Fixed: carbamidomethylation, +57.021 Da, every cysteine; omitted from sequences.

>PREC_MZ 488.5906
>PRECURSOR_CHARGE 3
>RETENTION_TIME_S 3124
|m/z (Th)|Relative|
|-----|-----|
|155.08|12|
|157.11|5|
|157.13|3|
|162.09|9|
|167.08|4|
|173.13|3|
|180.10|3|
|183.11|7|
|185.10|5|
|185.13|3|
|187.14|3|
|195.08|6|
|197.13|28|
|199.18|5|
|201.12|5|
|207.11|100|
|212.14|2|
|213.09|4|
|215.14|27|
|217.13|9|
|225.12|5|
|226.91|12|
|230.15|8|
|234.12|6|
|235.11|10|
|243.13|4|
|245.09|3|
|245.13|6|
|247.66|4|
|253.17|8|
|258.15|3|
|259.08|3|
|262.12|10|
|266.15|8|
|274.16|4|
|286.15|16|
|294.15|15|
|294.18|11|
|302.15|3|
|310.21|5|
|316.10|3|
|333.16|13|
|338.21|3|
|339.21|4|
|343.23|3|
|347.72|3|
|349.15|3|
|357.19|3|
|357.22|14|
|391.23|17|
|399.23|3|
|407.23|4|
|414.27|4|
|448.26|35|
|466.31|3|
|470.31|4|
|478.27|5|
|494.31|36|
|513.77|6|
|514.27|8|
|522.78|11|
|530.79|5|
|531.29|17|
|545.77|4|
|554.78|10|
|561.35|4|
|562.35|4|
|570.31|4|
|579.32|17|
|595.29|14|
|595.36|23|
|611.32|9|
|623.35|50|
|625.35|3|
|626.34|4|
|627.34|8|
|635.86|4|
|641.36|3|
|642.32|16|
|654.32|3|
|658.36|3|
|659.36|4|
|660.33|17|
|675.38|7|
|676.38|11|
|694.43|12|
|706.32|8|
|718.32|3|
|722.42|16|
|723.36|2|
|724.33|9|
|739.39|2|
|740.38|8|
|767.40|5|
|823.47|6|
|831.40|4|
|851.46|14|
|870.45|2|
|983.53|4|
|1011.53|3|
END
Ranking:
#1 ELIREVEM[+15.9949]GPFK 99%
Modifications: oxidation on M8 | Calculated monoisotopic mass: 1462.7490 Da | Backbone bonds with an ion: 8 of 11 | Observed mass: 1462.750 Da | Order taken from the database: E1-L2, R4-E5, F11-K12
Fragment matches: b5-H2O+ = 623.35, b4-H2O+ = 494.31, y4+ = 448.26, a2+ = 215.14, y10-CH4SO++ = 579.32, y6-CH4SO+ = 660.33, y5-CH4SO+ = 531.29, y3+ = 391.23, b6-H2O+ = 722.42, b7-H2O+ = 851.46, y5+ = 595.29, y9-CH4SO++ = 522.78, y2+ = 294.18, y9++ = 554.78, y6+ = 724.33, y10++ = 611.32, y6-H2O+ = 706.32, b2-H2O+ = 225.12, b4-H2O++ = 247.66, y9-H2O++ = 545.77, b2+ = 243.13, GPF internal = 302.15, b3-H2O+ = 338.21, b5+ = 641.36, IRE internal = 399.23

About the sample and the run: The digestion used trypsin. Recorded with HCD fragmentation (instrument: Orbitrap Exploris 480).